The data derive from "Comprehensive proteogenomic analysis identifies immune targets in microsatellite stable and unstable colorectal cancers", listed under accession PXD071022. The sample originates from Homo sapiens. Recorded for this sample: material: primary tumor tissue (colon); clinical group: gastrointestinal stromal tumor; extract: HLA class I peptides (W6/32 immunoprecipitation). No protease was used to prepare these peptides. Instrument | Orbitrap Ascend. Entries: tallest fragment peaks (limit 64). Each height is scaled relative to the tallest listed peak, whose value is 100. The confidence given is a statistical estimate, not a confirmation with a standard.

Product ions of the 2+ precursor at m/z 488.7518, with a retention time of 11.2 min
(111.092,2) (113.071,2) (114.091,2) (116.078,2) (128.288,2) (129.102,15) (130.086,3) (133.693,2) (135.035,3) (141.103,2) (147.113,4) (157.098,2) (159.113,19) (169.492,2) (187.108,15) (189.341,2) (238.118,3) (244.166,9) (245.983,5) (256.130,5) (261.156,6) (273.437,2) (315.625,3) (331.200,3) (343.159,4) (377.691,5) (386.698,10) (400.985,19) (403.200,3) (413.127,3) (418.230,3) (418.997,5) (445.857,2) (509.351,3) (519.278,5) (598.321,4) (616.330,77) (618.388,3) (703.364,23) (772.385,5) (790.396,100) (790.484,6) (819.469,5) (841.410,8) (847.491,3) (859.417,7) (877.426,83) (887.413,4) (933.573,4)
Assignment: VSSSPTSSPK, confident, 99%
PTMs: none; Elemental formula: C40H69N11O17; Calculated mass: 975.4873 Da; Precursor error: +1.8 ppm; Matched intensity: 77%; Protein match: KAT8 regulatory NSL complex subunit 3 (KANSL3, Q9P2N6); Species: Homo sapiens; Precursor neutral mass: 975.489 Da; Stretches of unproven order: none
Fragment assignments:
mz,ion
129.102,y1-H2O
130.086,y1-NH3
147.113,y1
159.113,a2
187.108,b2
244.166,y2
256.130,b3-H2O
331.200,y3
343.159,b4-H2O
386.698,y8-H2O++
418.230,y4
519.278,y5
598.321,y6-H2O
616.330,y6
703.364,y7
772.385,y8-H2O
790.396,y8
859.417,y9-H2O
877.426,y9